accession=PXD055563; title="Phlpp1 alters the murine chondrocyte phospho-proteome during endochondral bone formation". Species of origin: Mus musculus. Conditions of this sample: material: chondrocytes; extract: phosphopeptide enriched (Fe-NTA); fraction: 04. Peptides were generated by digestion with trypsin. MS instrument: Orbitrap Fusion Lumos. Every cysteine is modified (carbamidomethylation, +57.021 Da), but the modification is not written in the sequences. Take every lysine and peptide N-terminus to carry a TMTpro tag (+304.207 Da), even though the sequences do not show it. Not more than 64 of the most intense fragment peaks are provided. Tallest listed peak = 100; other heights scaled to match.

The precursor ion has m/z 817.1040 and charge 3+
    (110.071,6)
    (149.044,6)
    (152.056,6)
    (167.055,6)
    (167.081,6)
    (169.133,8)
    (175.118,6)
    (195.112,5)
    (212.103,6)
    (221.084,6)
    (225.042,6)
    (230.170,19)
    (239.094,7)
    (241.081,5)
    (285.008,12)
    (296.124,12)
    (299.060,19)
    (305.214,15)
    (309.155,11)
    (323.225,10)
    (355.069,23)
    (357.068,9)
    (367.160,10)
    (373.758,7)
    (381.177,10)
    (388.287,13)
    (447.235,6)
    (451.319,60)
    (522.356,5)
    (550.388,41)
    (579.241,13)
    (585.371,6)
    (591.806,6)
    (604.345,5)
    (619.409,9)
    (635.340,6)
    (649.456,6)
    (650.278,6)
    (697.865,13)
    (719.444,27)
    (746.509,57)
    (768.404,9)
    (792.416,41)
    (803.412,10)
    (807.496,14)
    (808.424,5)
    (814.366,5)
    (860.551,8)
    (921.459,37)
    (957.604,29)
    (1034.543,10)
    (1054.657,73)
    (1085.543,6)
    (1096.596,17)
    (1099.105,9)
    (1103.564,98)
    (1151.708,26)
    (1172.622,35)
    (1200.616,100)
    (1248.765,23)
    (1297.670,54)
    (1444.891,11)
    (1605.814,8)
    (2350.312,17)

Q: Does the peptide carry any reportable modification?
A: Yes. To be listed: phosphorylation on S7.

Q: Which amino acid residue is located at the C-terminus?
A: The residue is lysine (K).

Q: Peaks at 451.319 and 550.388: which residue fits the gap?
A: The interval measures 99.069 and matches valine (V), residue mass 99.068.

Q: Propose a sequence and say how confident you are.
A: SREDEIS(+79.97)PPPPNPVVK
Estimated confidence: almost certain

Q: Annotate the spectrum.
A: 1200.62 [b(8)-H3PO4] | 1103.56 [b(7)-H3PO4] | 1054.66 [y(7)] | 451.32 [y(1)] | 746.51 [y(4)] | 1297.67 [b(9)-H3PO4] | 792.42 [b(4)] | 550.39 [y(2)] | 921.46 [b(5)] | 957.60 [y(6)] | 1151.71 [y(8)] | 1248.77 [y(9)] | 305.21 [intact tag] | 697.87 [b(10)-H3PO4²⁺] | 309.16 [PPN internal] | 803.41 [b(12)-H3PO4²⁺] | 1034.54 [b(6)] | 860.55 [y(5)] | 1605.81 [b(12)-H3PO4] | 373.76 [y(4)²⁺] | 649.46 [y(3)] | 212.10 [PN internal] | 604.35 [PPNPVV internal] | 195.11 [PP internal]